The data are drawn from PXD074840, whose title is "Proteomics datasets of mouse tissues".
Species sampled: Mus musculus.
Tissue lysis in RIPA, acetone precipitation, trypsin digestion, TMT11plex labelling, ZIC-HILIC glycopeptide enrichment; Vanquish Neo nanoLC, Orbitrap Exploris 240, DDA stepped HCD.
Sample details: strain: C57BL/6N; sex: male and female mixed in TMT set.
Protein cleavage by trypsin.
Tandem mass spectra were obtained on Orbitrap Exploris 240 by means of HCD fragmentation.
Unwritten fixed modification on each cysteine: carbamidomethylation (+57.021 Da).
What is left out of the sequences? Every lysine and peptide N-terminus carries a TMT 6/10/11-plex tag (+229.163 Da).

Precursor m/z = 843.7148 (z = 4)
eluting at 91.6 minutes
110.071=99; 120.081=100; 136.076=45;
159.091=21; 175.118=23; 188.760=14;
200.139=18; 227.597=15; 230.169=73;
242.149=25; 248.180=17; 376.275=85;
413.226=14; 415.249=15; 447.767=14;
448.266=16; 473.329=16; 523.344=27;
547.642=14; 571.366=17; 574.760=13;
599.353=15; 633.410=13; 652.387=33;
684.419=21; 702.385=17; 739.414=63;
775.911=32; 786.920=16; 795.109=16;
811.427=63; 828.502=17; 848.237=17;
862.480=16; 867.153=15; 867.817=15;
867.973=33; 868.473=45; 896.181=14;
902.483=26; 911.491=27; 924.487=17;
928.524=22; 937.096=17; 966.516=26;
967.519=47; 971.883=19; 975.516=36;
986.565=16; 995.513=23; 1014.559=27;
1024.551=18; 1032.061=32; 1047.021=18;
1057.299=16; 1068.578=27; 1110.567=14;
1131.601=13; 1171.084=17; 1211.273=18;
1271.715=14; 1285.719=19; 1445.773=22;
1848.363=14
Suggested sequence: NAPPSFAVAVTHEAISQLLQTDLSEFK
P(correct): 99%
Also possible: none
Elemental formula: C147[13C]8H245N35[15N]2O46
Error: +3.6 ppm
Explained intensity: 55%
Bonds covered: 13 of 26
Protein's organism: Mus musculus
Measured neutral mass: 3370.830 Da
Peak assignments:
mz,ion
120.08,imm F
110.07,imm H
376.28,y1
230.17,cleaved tag
811.43,b14 2+
739.41,y4
967.52,y6
868.47,b15 2+ iso1
975.52,b17 2+
867.97,b15 2+
652.39,y3
1032.06,b18 2+
775.91,b13 2+
911.49,b16 2+
523.34,y2
1068.58,y7
902.48,b16-H2O 2+
966.52,b17-H2O 2+
242.15,int. QL
702.39,b12-H2O 2+
415.25,b2